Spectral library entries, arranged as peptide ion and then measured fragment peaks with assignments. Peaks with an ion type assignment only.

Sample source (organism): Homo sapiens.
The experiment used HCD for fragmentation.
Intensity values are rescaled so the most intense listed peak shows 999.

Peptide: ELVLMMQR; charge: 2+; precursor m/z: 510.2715
158.0924		12 y1-NH3
175.1191		123 y1
185.1650		118 internal LV-CO
213.1593		78 internal LV
215.1391		590 a2
217.1366		57 internal LM-CO
225.1235		108 b2-H2O
243.1341		416 b2
245.1331		45 internal LM
260.1064		15 internal MQ
286.1504		57 y2-NH3
303.1776		83 y2
324.1917		177 b3-H2O
342.2014		117 b3
417.1902		54 y3-NH3
434.2179		416 y3
437.2756		94 b4-H2O
548.2311		33 y4-NH3
565.2585		915 y4
661.3176		34 y5-NH3
678.3419		999 y5
760.3818		14 y6-NH3
777.4108		565 y6
890.4918		13 y7
Probability: 99%

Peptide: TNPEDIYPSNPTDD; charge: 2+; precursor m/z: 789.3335
171.1125		53 internal PT-CO
199.1076		101 internal PT
212.1035		25 internal NP
216.0983		48 b2
217.0824		28 internal TD
227.1018		62 internal PE
249.0706		46 y2
277.1555		14 internal IY
281.1247		34 internal PSN-H2O
296.1249		35 b3-NH3
299.1349		94 internal PSN
314.1336		52 internal PTD
342.1290		334 internal PED
350.1207		27 y3
429.1625		77 y4-H2O
442.1953		24 b4
447.1719		569 y4
455.2135		122 internal PEDI
462.1970		69 internal YPSN
497.2370		31 internal PSNPT
539.2062		68 b5-H2O
540.1971		39 b5-NH3
557.2201		101 b5
561.2131		96 y5
612.2617		172 internal PSNPTD
618.2748		73 internal PEDIY
642.3120		33 a6
648.2466		22 y6
652.2921		118 b6-H2O
653.2798		125 b6-NH3
670.3034		229 b6
727.2836		80 y7-H2O
728.2774		53 y7-NH3
745.2988		999 y7
815.3565		106 b7-H2O
816.3475		117 b7-NH3
833.3665		236 b7
890.3550		21 y8-H2O
908.3620		525 y8
1114.4749		27 b10-NH3
1131.5005		23 b10
Probability: 99%

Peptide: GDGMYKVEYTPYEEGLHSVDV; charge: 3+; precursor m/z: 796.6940
173.0554		280 b2
187.1074		588 internal SV
201.1225		505 internal VE-CO
225.0978		479 internal HS
229.1183		436 internal VE
230.0765		610 b3
233.1114		690 y2
261.1232		930 internal PY
265.1174		358 internal YT
292.1649		563 internal YK
308.1700		297 internal GLH
361.1165		235 b4
390.1652		496 internal PYE
437.2125		242 internal EGLH
439.1939		547 internal HSVD
524.1796		374 b5
538.2595		469 y5-H2O
556.2733		999 y5
622.7933		432 y11++
652.2791		234 b6
689.3104		319 internal PYEEGL
726.3763		384 y7
733.3320		400 b7-H2O
751.3399		602 b7
855.4165		386 y8
880.3850		796 b8
966.4467		334 y9-H2O
984.4638		652 y9
1043.4503		552 b9
1126.4844		333 b10-H2O
1144.5022		399 b10
1147.5212		562 y10
1244.5758		910 y11
Probability: 99%

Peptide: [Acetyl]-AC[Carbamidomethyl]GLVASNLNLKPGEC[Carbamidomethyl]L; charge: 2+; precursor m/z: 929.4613
133.0427		92 C(cam) immonium
202.0820		31 internal SN
218.0590		66 internal C[Carbamidomethyl]G
228.1343		78 internal NL
242.1861		31 internal LK
274.0843		109 b2
284.1236		96 internal PGE
292.1313		123 y2
331.1064		999 b3
331.1421		94 internal C[Carbamidomethyl]GL
342.1770		32 internal NLN
386.2019		37 internal ASNL
416.1982		106 a4
429.2076		46 internal SNLN
444.1933		548 b4
543.2576		255 b5
557.2380		37 y5-H2O
575.2479		588 y5
614.2953		78 b6
685.3354		31 y6-H2O
703.3420		297 y6
816.4214		51 y7
1157.5940		32 y10
1244.6294		78 y11
1315.6730		121 y12
1414.7372		65 y13
Probability: 99%

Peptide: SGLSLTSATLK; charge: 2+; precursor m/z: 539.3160
117.0666		23 a2
129.1033		245 y1-H2O
130.0874		38 y1-NH3
143.1193		39 internal GL-CO
145.0616		54 b2
147.1140		120 y1
171.1140		32 internal GL
173.1298		115 internal LS-CO
201.1249		180 internal LS
215.1401		56 internal LT
240.1352		48 b3-H2O
258.1465		237 b3
260.1987		34 y2
327.1683		239 b4-H2O
345.1785		60 b4
361.2460		49 y3
432.2856		37 y4
519.3159		144 y5
620.3657		643 y6
733.4488		451 y7
802.4654		60 y8-H2O
820.4814		999 y8
Probability: 99%